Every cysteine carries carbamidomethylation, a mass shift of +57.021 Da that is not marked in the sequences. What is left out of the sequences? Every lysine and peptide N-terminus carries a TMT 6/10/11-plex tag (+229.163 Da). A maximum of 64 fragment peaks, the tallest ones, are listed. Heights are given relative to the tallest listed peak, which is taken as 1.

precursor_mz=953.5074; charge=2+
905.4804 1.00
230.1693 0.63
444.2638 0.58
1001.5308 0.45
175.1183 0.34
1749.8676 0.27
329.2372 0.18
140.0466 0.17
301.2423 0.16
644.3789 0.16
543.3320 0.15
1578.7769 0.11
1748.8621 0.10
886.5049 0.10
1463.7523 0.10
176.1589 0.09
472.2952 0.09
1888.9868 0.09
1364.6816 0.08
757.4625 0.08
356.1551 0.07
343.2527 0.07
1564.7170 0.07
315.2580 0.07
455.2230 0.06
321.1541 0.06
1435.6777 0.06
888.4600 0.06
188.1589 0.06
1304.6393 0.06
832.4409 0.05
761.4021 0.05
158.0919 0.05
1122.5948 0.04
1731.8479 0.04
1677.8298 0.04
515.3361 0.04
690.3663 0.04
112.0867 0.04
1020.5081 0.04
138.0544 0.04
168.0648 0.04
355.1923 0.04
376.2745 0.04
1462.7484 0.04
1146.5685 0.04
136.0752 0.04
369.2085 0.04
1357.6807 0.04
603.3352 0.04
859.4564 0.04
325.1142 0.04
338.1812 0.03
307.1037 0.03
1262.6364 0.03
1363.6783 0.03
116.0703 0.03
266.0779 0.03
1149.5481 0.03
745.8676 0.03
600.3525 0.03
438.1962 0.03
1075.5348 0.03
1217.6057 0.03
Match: VDVTLEDPSGNVIYR, 99%
Molecular formula: C81[13C]4H137N20[15N]O28
Theoretical neutral mass: 1905.0046 Da
Precursor error: -2.3 ppm
Intensity explained: 65%
Protein match: GOLD domain-containing protein (NEMVEDRAFT_v1g158355, A7RGJ6)
Position in protein: 60-74
Taxon: Nematostella vectensis
Stretches of unproven order: P8-I13
Peak labels:
imm R-NH3	112.0867
imm Y	136.0752
y1-NH3	158.0919
y1	175.1183
whole tag	230.1693
a1	301.2423
y2-NH3	321.1541
b1	329.2372
y2	338.1812
int(PSGN)	356.1551
b2	444.2638
int(PSGNV)	455.2230
a3	515.3361
b3	543.3320
b4	644.3789
b5	757.4625
b6	886.5049
y8-NH3	888.4600
y8	905.4804
b7	1001.5308
y9	1020.5081
y10	1149.5481
y11	1262.6364
y12	1363.6783
y13	1462.7484

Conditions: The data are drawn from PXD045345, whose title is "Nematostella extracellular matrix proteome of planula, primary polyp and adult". Organism(s): Nematostella vectensis. Experimental condition: material: decellularized mesoglea (extracellular matrix). Protease used: trypsin. The instrument was Q Exactive.